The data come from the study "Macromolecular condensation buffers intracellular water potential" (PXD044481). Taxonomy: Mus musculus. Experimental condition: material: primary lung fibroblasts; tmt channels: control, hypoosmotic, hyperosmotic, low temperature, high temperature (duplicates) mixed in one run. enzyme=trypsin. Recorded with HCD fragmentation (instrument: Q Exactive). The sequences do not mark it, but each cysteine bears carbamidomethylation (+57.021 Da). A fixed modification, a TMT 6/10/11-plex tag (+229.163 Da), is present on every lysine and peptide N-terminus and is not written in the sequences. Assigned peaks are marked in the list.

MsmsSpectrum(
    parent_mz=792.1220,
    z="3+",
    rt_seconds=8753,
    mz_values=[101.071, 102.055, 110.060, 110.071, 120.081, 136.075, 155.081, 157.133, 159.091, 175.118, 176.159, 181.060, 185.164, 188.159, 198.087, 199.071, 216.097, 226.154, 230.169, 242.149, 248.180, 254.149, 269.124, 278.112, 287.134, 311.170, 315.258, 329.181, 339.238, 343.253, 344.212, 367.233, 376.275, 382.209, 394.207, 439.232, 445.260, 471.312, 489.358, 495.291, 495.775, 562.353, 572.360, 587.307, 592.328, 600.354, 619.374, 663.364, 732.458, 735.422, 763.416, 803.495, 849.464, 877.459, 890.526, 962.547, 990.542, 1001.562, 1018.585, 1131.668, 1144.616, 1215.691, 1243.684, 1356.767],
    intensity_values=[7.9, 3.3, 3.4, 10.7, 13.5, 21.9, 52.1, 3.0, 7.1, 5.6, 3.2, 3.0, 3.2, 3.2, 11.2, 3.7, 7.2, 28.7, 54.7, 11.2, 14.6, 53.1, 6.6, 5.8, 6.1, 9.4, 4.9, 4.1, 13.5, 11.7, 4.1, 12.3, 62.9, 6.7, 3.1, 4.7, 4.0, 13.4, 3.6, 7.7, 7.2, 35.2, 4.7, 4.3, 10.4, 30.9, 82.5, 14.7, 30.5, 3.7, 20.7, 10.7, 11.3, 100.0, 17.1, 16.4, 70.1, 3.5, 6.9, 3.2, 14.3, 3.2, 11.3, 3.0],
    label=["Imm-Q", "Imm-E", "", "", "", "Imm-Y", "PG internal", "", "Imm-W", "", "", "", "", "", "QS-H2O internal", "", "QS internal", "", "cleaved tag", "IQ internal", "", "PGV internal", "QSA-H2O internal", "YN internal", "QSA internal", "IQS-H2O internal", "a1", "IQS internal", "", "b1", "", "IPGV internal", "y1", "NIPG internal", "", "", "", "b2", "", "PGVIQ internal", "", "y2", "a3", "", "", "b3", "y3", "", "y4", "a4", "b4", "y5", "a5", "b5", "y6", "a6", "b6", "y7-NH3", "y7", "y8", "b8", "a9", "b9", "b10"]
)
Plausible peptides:
* LQEYNIPGVIQSAIGWK (prob. 99%)
Elemental formula: C105[13C]8H178N24[15N]2O29 | Theoretical neutral mass: 2373.3462 Da | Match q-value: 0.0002 | From protein: Phosphatidate cytidylyltransferase 2 (Cds2, Q99L43) | Position in protein: 311-327 | Order not fixed by the main ion series: P7-G8